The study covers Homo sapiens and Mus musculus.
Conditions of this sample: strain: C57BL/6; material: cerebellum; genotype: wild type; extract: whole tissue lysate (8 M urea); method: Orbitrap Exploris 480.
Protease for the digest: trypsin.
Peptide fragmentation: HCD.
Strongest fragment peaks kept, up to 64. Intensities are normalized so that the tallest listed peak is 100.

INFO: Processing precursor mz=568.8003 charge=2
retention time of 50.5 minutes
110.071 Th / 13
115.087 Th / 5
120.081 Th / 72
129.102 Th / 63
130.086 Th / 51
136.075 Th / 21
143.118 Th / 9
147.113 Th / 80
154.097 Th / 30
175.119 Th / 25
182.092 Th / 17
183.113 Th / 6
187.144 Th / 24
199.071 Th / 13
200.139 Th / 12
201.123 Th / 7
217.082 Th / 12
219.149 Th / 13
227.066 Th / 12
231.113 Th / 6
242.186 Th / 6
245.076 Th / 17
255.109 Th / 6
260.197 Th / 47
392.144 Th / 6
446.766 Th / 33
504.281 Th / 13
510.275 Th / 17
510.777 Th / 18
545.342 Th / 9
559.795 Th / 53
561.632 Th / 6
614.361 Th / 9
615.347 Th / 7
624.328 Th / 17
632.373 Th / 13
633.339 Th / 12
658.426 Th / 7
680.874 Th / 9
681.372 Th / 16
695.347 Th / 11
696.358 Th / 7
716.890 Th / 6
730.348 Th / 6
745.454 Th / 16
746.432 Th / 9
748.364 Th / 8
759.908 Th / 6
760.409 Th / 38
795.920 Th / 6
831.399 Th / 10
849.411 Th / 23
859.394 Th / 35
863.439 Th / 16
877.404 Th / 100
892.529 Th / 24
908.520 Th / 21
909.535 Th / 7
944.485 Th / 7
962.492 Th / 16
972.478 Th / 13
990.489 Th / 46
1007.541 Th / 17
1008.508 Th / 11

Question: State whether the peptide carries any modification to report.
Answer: No.

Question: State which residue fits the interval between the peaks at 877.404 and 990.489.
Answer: The observed gap, 113.085, agrees with the residue mass of leucine or isoleucine (L/I), 113.084.

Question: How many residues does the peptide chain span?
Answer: Residues: 9.

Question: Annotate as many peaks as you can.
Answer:
  120.08 imm(F)
  129.10 y1-H2O
  130.09 y1-NH3
  147.11 y1
  217.08 a2
  227.07 b2-H2O
  242.19 y2-H2O
  245.08 b2
  260.20 y2
  392.14 b3
  446.77 y7^2
  504.28 y8^2
  559.80 precursor-H2O^2
  614.36 y5-H2O
  615.35 y5-NH3
  632.37 y5
  730.35 b6-H2O
  745.45 y6
  748.36 b6
  849.41 a7
  859.39 b7-H2O
  877.40 b7
  892.53 y7
  962.49 a8
  972.48 b8-H2O
  990.49 b8

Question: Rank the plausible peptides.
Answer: EDFIRSELK, firm

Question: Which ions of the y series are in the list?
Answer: y1, y2, y5, y6, y7 and y8.

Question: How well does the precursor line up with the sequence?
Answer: The m/z calculates to 568.8009, so the error is -1.1 ppm.

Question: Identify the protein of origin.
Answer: Coactosin-like protein (Cotl1, Q9CQI6, Mus musculus), residues 122 to 130.

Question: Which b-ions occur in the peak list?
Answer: b2, b3, b6, b7 and b8.